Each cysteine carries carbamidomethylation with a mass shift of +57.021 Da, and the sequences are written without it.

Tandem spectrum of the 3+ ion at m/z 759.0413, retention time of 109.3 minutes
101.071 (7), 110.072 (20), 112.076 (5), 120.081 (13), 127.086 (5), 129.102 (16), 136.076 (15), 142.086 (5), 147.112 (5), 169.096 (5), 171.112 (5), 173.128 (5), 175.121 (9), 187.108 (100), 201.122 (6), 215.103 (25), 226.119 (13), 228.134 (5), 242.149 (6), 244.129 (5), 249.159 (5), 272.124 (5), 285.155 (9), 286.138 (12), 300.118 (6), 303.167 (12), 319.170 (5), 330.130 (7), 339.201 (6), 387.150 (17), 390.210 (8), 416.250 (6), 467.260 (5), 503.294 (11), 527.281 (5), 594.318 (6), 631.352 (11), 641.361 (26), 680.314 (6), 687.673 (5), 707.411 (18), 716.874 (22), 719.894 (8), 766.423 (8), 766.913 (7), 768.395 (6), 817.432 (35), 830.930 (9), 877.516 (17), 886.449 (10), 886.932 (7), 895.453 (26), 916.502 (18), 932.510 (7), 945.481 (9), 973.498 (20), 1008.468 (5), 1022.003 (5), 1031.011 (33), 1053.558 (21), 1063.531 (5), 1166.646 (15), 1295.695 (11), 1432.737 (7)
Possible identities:
  DVDGVEEVHELHVWQLAGSR, almost certain, 99%
Modified residues: none
Mass error: -0.4 ppm
Intensity explained: 63%
Protein: Proton-coupled zinc antiporter SLC30A1 (Slc30a1, Q60738)
Protein positions: 357-376
Order not shown by the fragments: D1-V2, E7-V8, G18-S19
Fragment annotation:
101.071 7 imm Q
110.072 20 imm H
112.076 5 ?
120.081 13 ?
127.086 5 ?
129.102 16 ?
136.076 15 ?
142.086 5 ?
147.112 5 ?
169.096 5 ?
171.112 5 ?
173.128 5 ?
175.121 9 y(1)
187.108 100 a(2)
201.122 6 ?
215.103 25 b(2)
226.119 13 ?
228.134 5 ?
242.149 6 internal-QL
244.129 5 ?
249.159 5 ?
272.124 5 internal-VDG
285.155 9 ?
286.138 12 internal-GVE
300.118 6 ?
303.167 12 ?
319.170 5 y(3)
330.130 7 b(3)
339.201 6 ?
387.150 17 b(4)
390.210 8 y(4)
416.250 6 ?
467.260 5 ?
503.294 11 y(5)
527.281 5 y(9)^2+
594.318 6 ?
631.352 11 y(6)
641.361 26 ?
680.314 6 b(12)^2+
687.673 5 y(18)^3+
707.411 18 ?
716.874 22 y(12)^2+
719.894 8 ?
766.423 8 ?
766.913 7 ?
768.395 6 ?
817.432 35 y(7)
830.930 9 y(14)^2+
877.516 17 ?
886.449 10 y(15)-H2O^2+
886.932 7 ?
895.453 26 y(15)^2+
916.502 18 y(8)
932.510 7 ?
945.481 9 ?
973.498 20 y(17)^2+
1008.468 5 ?
1022.003 5 y(18)-H2O^2+
1031.011 33 y(18)^2+
1053.558 21 y(9)
1063.531 5 ?
1166.646 15 y(10)
1295.695 11 y(11)
1432.737 7 y(12)

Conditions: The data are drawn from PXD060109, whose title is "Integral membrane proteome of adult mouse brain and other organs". Sampled organism(s): Mus musculus. Label-free quantitative proteomics of integral membrane fractions from brain and other organs of adult wild-type mice, used to compare the abundance of calcium transport systems (PMCA, NCX, SERCA) across tissues. There is one run per tissue. The sample: genotype: wild type; material: forebrain; extract: integral membrane fraction (carbonate-extracted); time: adult. Proteins were cut into peptides with trypsin.